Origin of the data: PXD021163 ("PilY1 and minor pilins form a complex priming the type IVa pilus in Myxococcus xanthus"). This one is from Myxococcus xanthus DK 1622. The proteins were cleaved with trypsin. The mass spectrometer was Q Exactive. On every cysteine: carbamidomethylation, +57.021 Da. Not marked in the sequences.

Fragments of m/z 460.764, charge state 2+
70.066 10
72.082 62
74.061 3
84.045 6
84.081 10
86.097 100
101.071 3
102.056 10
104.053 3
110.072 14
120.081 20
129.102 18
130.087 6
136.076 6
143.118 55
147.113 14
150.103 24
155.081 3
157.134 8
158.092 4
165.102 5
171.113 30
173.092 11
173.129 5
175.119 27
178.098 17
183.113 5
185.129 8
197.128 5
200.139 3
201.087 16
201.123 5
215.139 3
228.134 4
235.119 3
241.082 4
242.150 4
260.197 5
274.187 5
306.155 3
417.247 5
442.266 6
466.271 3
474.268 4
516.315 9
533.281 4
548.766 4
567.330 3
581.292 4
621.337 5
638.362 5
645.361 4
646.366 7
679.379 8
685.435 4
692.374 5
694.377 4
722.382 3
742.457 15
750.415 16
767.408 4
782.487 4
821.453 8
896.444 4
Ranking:
1. VAAYVLER, almost certain
Molecular formula: C42H69N11O12
Matched intensity: 51%
Cleavages seen: 6 of 7
Species: Myxococcus xanthus
Neutral mass: 919.513 Da
Residues the ladder does not order: L6-E7
Peak labels:
- 86.10: immonium L/I
- 72.08: immonium V
- 143.12: a2
- 171.11: b2
- 175.12: y1
- 750.42: y6
- 102.06: immonium E
- 516.32: y4
- 821.45: y7
- 679.38: y5
- 136.08: immonium Y
- 84.05: immonium E-18
- 417.25: y3
- 242.15: b3
- 158.09: y1-17